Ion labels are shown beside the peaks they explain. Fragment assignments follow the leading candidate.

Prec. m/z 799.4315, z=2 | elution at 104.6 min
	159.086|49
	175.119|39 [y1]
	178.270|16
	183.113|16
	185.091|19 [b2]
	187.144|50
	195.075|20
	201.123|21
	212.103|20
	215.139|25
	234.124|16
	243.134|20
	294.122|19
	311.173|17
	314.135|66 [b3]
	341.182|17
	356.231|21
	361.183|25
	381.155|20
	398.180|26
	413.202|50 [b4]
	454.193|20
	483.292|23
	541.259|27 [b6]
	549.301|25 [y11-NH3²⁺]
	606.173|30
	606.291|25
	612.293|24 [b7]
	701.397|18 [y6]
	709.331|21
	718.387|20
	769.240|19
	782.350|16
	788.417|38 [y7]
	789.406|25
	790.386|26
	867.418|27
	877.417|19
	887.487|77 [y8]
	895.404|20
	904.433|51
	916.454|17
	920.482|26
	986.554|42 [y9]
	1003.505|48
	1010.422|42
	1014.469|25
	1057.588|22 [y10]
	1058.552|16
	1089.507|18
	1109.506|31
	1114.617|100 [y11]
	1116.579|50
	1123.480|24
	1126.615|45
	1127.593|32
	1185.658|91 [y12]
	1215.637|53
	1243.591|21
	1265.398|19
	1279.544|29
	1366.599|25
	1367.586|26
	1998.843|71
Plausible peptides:
1) [Acetyl]-AAEVAGAVVSNAELVR: secure
Modifications: acetylation on the N-terminus
Calculated mass: 1596.8471 Da
Explained intensity: 32%
Bond coverage: 10 of 15
Observed mass: 1596.848 Da

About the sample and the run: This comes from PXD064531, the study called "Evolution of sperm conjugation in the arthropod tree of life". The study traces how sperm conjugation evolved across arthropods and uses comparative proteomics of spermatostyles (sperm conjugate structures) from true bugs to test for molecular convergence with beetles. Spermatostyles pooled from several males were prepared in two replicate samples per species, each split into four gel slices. The sample: organism: Cuerna striata; material: spermatostyles (pooled from several males); extract: SDS-PAGE gel slice, in-gel tryptic digest; fraction: gel slice 2. Protein digestion was performed with trypsin. Measurements were performed with Orbitrap Fusion Lumos as the instrument.